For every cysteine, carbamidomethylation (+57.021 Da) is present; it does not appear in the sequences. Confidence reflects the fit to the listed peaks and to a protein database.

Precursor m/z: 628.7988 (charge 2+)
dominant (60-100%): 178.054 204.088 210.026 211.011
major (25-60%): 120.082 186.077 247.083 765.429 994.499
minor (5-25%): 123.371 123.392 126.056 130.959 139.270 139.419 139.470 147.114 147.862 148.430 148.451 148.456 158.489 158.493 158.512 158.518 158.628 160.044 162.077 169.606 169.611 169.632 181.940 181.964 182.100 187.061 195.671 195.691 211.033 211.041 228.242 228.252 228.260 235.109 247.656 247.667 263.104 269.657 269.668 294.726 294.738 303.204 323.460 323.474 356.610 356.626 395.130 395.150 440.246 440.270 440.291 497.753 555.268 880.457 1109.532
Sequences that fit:
  FDNDGNYKGVK [0.99]
Modified residues: none
Calculated mass: 1255.5833 Da
Organism: Kuenenia stuttgartiensis
Neutral mass: 1255.583 Da
Labelled peaks: immonium F 120.08, y1 147.11, a2 235.11, b2 263.10, y3 303.20, y9²⁺ 497.75, y10²⁺ 555.27, y7 765.43, y8 880.46, y9 994.50, y10 1109.53

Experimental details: Taxonomy: Candidatus Kuenenia stuttgartensis. Enzymatic digestion was performed using trypsin. Peptides were fragmented with HCD and the spectra were recorded on Orbitrap Fusion.